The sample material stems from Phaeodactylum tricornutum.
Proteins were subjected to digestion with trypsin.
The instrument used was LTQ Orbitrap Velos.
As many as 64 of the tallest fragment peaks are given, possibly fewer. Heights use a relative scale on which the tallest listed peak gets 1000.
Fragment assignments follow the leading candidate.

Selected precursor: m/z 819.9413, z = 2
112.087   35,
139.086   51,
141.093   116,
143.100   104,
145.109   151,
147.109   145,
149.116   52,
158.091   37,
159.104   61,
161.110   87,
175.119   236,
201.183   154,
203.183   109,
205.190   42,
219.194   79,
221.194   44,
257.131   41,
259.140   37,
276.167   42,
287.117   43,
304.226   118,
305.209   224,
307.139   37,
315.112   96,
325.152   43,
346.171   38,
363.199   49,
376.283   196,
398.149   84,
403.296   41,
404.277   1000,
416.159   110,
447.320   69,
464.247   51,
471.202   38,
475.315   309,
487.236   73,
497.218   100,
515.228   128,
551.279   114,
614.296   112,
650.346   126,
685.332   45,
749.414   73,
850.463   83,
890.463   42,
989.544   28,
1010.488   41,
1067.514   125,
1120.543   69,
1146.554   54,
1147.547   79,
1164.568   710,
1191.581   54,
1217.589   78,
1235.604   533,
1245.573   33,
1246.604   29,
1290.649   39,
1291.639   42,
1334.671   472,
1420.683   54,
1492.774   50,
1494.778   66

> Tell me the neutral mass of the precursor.
1637.868 Da, where the mass equals 2 times (m/z − 1.00728).

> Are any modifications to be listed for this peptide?
Yes, an iTRAQ 8-plex tag on the N-terminus and carbamidomethylation on C5.

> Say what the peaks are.
m/z 175.119: y1
m/z 276.167: y2
m/z 363.199: y3
m/z 464.247: y4
m/z 551.279: y5
m/z 650.346: y6
m/z 749.414: y7
m/z 850.463: y8
m/z 1010.488: y9
m/z 1067.514: y10
m/z 1164.568: y11
m/z 1235.604: y12
m/z 404.277: b1
m/z 475.315: b2
m/z 890.463: b6
m/z 989.544: b7
m/z 158.091: y1-NH3
m/z 259.140: y2-NH3
m/z 346.171: y3-NH3
m/z 1146.554: y11-H2O
m/z 1147.547: y11-NH3
m/z 1217.589: y12-H2O
m/z 376.283: a1
m/z 447.320: a2
m/z 315.112: int. PGC[Carbamidomethyl]
m/z 416.159: int. PGC[Carbamidomethyl]T
m/z 515.228: int. PGC[Carbamidomethyl]TV
m/z 614.296: int. PGC[Carbamidomethyl]TVV
m/z 112.087: imm R-NH3

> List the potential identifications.
- [iTRAQ8plex]-VAPGC[Carbamidomethyl]TVVSTSTR, secure, 99%

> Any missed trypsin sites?
No site was missed.